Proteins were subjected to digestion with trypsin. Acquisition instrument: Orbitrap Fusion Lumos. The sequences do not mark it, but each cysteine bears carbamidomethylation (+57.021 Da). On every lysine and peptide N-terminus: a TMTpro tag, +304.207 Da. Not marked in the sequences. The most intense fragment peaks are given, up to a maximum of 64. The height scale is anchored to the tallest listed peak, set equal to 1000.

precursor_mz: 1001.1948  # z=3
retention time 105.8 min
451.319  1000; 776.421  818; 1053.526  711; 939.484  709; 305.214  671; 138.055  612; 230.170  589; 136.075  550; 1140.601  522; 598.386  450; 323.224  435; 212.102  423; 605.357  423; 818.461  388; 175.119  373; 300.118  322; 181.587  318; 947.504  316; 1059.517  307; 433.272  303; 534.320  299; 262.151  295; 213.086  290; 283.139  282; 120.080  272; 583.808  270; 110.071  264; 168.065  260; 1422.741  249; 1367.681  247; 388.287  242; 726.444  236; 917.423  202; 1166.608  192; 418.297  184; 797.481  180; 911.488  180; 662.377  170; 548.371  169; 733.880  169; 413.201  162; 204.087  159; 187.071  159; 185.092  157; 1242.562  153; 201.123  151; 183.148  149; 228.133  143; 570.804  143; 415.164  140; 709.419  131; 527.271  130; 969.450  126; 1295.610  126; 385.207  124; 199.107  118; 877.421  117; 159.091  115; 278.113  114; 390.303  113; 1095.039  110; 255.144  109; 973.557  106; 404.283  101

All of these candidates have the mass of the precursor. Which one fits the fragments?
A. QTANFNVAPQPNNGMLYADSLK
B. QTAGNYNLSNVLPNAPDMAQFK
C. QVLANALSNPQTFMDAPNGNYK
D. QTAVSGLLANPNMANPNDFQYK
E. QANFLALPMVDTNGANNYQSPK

Answer: B

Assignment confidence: confident, 99%
Fragment ions:
mz,ion
120.080,F immonium
136.075,Y immonium
185.092,int PD-CO
201.123,int LS
212.102,int PN
213.086,int PD
228.133,int NL
278.113,int NY
283.139,int PNA
305.214,intact tag
415.164,int APDM
433.272,b1
451.319,y1
534.320,b2
570.804,y7^2
598.386,y2
605.357,b3
662.377,b4
709.419,y3-NH3
726.444,y3
776.421,b5
797.481,y4
911.488,y5-NH3
939.484,b6
1053.526,b7
1140.601,y7
1166.608,b8
1367.681,b10
1422.741,y10